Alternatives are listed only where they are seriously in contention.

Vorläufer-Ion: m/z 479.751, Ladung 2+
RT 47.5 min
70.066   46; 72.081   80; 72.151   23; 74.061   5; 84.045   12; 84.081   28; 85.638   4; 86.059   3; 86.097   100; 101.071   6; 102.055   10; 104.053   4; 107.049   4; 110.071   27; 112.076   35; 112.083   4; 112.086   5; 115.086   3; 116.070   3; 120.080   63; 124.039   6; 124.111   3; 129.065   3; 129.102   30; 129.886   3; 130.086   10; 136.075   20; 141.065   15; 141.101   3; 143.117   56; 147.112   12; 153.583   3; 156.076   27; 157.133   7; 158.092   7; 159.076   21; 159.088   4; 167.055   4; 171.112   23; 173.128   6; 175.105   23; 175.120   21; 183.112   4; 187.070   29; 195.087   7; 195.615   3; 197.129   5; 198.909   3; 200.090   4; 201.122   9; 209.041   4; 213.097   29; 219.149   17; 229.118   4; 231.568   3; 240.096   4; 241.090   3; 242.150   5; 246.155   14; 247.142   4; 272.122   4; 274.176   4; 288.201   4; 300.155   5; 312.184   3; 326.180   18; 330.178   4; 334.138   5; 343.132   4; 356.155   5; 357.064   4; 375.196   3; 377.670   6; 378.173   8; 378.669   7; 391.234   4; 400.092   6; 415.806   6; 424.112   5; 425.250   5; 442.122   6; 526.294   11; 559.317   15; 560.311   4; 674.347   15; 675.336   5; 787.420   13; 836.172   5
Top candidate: GEFVTVIGH
Probability correct: 90%
Formula: C44H67N11O13 | Calculated monoisotopic mass: 957.4920 Da | Matched intensity: 40% | Protein match: ABC transporter, ATP-binding protein NrtD (NITMOv2_1273, A0A0K2G9Q5) | Taxon: Nitrospira moscoviensis | Neutral mass: 957.487 Da | Termini: one end was not made by the enzyme | Residues the ladder does not order: G1-E2
Annotated peaks: 156.076 is y1, 213.097 is y2, 326.180 is y3, 425.250 is y4, 526.294 is y5, 187.070 is b2, 334.138 is b3, 195.087 is y2-H2O, 159.076 is a2, 72.081 is immonium V, 74.061 is immonium T, 84.045 is immonium E-H2O, 86.097 is immonium L/I, 102.055 is immonium E, 110.071 is immonium H, 120.080 is immonium F

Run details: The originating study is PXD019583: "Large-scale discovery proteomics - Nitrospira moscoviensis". The specimen is from Nitrospira moscoviensis. Recorded for this sample: run type: fraction series; strain: M-1; genome: NZ_CP011801.1; material: cells; medium: NOB mineral salts medium with nitrite; setting: membrane bioreactor, steady state; extract: soluble protein fraction, high pH reversed-phase fractionated; fraction: high pH fraction 3. enzyme=trypsin. MS instrument: Q Exactive.